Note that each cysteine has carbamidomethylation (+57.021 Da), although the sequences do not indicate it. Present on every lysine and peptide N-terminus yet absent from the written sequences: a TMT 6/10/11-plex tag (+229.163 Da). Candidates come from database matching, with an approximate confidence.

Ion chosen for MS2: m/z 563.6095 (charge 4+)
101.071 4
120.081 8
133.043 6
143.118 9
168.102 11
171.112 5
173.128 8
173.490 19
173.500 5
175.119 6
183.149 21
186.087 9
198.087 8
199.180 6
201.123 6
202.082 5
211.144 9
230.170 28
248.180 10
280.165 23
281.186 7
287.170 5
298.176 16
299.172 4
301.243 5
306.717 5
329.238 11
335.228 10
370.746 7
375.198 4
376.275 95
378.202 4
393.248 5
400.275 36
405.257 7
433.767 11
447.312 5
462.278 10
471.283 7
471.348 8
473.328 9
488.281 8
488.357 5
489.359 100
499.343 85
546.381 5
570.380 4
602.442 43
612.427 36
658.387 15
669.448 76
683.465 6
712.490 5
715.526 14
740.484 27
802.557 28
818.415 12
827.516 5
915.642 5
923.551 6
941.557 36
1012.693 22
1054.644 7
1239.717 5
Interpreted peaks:
mz,ion
376.28,y1
489.36,y2
602.44,y3
715.53,y4
802.56,y5
915.64,y6
1012.69,y7
329.24,b1
400.28,b2
499.34,b3
612.43,b4
669.45,b5
740.48,b6
827.52,b7
941.56,b9
1054.64,b10
1239.72,b12
923.55,b9-18
301.24,a1
471.35,a3
712.49,a6
143.12,internal-AV-28
171.11,internal-AV
173.13,internal-LS-28
183.15,internal-PL-28
186.09,internal-GQ
201.12,internal-LS
202.08,internal-SGG
211.14,internal-PL
280.17,internal-PLS-18
298.18,internal-PLS
299.17,internal-IGQ
101.07,imm(Q)
230.17,cleaved tag
Matches:
* VAVLGASGGIGQPLSLLLK, probability 99%
Molecular formula: C98[13C]8H185N23[15N]2O27
Mass error: +0.4 ppm
Bond coverage: 16 of 18
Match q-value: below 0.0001
Residues whose order the peaks leave open: G11-Q12

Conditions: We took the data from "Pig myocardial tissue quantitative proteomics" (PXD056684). The material is from Sus scrofa domesticus. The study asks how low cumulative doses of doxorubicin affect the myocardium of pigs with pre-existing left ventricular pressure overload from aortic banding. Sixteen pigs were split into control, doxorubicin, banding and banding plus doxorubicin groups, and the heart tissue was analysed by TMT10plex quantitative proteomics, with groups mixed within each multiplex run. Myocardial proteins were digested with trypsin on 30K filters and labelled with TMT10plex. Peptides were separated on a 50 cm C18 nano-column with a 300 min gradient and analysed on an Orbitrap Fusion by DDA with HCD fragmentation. The peptides come from proteins digested with trypsin. MS instrument: Orbitrap Fusion | fragmentation: HCD.